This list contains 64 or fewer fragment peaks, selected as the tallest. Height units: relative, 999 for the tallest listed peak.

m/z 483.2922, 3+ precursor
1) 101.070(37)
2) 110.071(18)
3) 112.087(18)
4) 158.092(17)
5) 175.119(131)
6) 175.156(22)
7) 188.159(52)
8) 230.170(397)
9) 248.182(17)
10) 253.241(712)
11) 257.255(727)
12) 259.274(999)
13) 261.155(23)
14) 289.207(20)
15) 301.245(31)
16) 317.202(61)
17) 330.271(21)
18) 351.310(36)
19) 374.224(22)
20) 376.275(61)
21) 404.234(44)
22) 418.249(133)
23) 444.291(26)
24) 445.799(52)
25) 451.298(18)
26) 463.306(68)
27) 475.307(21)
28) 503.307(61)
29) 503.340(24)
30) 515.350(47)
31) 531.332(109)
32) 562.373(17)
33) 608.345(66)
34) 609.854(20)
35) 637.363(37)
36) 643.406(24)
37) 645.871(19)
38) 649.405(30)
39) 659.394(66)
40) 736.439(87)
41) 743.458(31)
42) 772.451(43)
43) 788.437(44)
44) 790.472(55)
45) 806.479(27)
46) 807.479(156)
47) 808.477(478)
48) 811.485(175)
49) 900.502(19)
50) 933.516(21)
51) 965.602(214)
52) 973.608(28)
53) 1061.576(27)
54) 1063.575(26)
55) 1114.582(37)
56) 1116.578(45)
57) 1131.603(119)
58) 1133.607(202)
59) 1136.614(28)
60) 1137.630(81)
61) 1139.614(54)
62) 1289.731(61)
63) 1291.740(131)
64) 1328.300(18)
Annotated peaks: 175.119 = y1 | 317.202 = b1 | 418.249 = b2 | 531.332 = b3 | 659.394 = b4 | 788.437 = b5 | 158.092 = y1-NH3 | 515.350 = y2-NH3 | 643.406 = y3-NH3 | 772.451 = y4-NH3 | 900.502 = y5-NH3 | 289.207 = a1 | 503.340 = a3 | 101.070 = imm(Q) | 112.087 = imm(R-NH3) | 230.170 = intact tag
Assignment: [TMT6plex]-STLQEQK[TMT6plex]R (probable)
Monoisotopic mass: 1446.8560 Da
Bonds covered: 6 of 7
Taxon: Mytilus galloprovincialis
Order taken from the database: Q6-K7

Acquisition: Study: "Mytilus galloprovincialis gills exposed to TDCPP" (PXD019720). Biological source: Mytilus galloprovincialis. Experimental condition: run type: fraction series; material: gills; mixed conditions: control, solvent control (acetone) and TDCPP 10 µg/L at 7 and 28 days; extract: high pH reversed-phase peptide fraction; fraction: fraction 5. The protein sample was treated with trypsin for digestion. These spectra were measured on LTQ Orbitrap Elite.